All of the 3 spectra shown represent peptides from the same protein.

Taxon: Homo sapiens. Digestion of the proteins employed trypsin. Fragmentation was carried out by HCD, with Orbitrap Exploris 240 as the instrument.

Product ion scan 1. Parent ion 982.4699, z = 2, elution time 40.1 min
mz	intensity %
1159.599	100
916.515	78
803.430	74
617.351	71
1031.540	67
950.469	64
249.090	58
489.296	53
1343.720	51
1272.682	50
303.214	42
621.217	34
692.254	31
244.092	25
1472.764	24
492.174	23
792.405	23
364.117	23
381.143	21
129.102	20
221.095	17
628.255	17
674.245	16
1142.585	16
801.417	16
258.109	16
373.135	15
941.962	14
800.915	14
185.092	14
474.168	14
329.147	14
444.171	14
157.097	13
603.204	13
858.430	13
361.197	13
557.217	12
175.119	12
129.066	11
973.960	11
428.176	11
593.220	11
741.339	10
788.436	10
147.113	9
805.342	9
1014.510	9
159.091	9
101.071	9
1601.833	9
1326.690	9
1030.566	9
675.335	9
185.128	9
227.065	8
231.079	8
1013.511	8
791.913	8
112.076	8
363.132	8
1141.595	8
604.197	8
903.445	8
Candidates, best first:
1. M(ox)TDQEAIQDLWQWRK | very strong, 99%
What each peak is:
immonium Q	101.071
y1-18	129.102
y1	147.113
immonium W	159.091
b2-64	185.092
int(AI)	185.128
a2	221.095
b2-18	231.079
int(DQ)	244.092
b2	249.090
int(QE)	258.109
y2	303.214
int(QEA)	329.147
b3	364.117
int(DQE)	373.135
b4-64	428.176
int(DQEA)	444.171
b4-18	474.168
y3	489.296
b4	492.174
b5-64	557.217
a5	593.220
b5-18	603.204
b5-17	604.197
y4	617.351
b5	621.217
b6-64	628.255
b6-18	674.245
b6	692.254
b7-64	741.339
y12-18^2	791.913
y12-17^2	792.405
y12^2	800.915
y12^2 isotope	801.417
y5	803.430
b7	805.342
y13^2	858.430
y6	916.515
precursor-64^2	950.469
precursor-17^2	973.960
y7-17	1014.510
y7	1031.540
y8-18	1141.595
y8	1159.599
y9	1272.682
y10-17	1326.690
y10	1343.720
y11	1472.764

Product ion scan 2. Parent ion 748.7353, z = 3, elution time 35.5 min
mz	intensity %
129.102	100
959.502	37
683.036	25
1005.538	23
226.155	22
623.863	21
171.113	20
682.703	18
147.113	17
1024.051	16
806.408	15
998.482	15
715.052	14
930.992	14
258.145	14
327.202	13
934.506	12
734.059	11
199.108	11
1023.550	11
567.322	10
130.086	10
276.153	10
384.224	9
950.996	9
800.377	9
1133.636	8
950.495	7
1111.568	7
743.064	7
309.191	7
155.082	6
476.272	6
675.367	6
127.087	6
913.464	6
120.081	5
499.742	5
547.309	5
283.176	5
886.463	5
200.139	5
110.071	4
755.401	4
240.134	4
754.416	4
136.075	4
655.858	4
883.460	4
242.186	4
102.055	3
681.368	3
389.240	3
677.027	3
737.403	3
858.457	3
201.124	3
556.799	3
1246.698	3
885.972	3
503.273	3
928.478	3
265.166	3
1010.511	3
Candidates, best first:
1. TPKGPSSVEDIKAKMQASIEK | very strong, 99%
What each peak is:
immonium E	102.055
int(GP-28)	127.087
y1-18	129.102
y1-17	130.086
y1	147.113
int(GP)	155.082
a2	171.113
b2	199.108
int(KA)	200.139
int(SI)	201.124
int(PK)	226.155
int(IK)	242.186
y2-18	258.145
y2	276.153
int(PKG)	283.176
b3-18	309.191
b3	327.202
b4	384.224
y3	389.240
y4	476.272
b10^2	499.742
y9^2	503.273
y5	547.309
y10^2	567.322
y11^2	623.863
b13^2	655.858
y6	675.367
y12^2	681.368
y19^3	682.703
y19^3 isotope	683.036
y20^3	715.052
precursor-17^3	743.064
b8	754.416
y7	806.408
b9	883.460
b18^2	928.478
y17^2	930.992
y8	934.506
y18-18^2	950.495
y18-17^2	950.996
y18^2	959.502
b10	998.482
y9	1005.538
y19^2	1023.550
y19^2 isotope	1024.051
b11	1111.568
y10	1133.636

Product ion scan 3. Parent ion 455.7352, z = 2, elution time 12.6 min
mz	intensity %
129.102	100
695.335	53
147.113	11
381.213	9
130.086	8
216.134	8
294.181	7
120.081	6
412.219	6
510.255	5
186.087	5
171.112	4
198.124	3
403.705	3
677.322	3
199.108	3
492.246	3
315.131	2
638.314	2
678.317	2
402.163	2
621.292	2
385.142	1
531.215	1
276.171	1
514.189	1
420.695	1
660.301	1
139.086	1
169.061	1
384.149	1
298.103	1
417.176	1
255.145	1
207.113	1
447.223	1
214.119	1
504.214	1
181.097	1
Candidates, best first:
1. SKGQESFK | very strong, 99%
What each peak is:
immonium F	120.081
y1-18	129.102
y1-17	130.086
y1	147.113
int(GQ)	186.087
b2-18	198.124
b2-17	199.108
b2	216.134
b3-18	255.145
y2-18	276.171
y2	294.181
int(GQE)	315.131
y3	381.213
int(GQES)	402.163
y7-17^2	403.705
y7^2	412.219
precursor-17^2	447.223
y4-18	492.246
y4	510.255
y5-17	621.292
y5	638.314
y6-18	677.322
y6	695.335

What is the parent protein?
Nucleophosmin (NPM1, P06748).

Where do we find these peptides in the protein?
SKGQESFK (222-229), TPKGPSSVEDIKAKMQASIEK (237-257), MTDQEAIQDLWQWRK (278-292).

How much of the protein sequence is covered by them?
Residue count: 44 covered of 294 total (15%).